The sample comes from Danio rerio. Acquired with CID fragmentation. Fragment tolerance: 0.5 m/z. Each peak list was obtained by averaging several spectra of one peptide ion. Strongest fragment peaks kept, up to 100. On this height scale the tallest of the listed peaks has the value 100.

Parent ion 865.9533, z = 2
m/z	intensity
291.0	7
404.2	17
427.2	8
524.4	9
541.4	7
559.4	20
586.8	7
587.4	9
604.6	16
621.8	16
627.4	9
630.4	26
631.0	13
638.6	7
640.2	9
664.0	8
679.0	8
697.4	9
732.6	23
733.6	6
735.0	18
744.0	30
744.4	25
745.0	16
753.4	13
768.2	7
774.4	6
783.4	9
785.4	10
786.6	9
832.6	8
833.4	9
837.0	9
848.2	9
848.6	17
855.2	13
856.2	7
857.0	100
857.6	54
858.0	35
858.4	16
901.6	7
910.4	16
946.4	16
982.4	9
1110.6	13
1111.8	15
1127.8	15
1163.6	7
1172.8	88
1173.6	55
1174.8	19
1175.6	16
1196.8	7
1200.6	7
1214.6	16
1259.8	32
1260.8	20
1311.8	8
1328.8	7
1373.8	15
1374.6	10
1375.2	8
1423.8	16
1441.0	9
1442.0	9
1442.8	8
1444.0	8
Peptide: IMLNSPEDVQSLISGK
Conf.: almost certain, 99%
Modified residues: none; Matched intensity: 47%; Backbone bonds with an ion: 10 of 15; Source protein: 26S proteasome non-ATPase regulatory subunit 11A (psmd11a, F6P3G4); Position in protein: 258-273; Organism: Danio rerio; Residues whose order the peaks leave open: I1-M2, P6-E7, D8-V9, S14-K16
Peak labels:
404.2 → y4+
541.4 → b5-H2O+
559.4 → b5+
586.8 → y11++
604.6 → y6+
630.4 → y12++
638.6 → b6-H2O+
732.6 → y7+
733.6 → y7+ iso1
744.0 → y14++
785.4 → b7+
857.0 → prec-H2O++
946.4 → y9+
1110.6 → b10-NH3+
1127.8 → b10+
1172.8 → y11+
1196.8 → b11-H2O+
1214.6 → b11+
1259.8 → y12+
1260.8 → y12+ iso1
1373.8 → y13+
1423.8 → b13-NH3+
1441.0 → b13+
1442.0 → b13+ iso1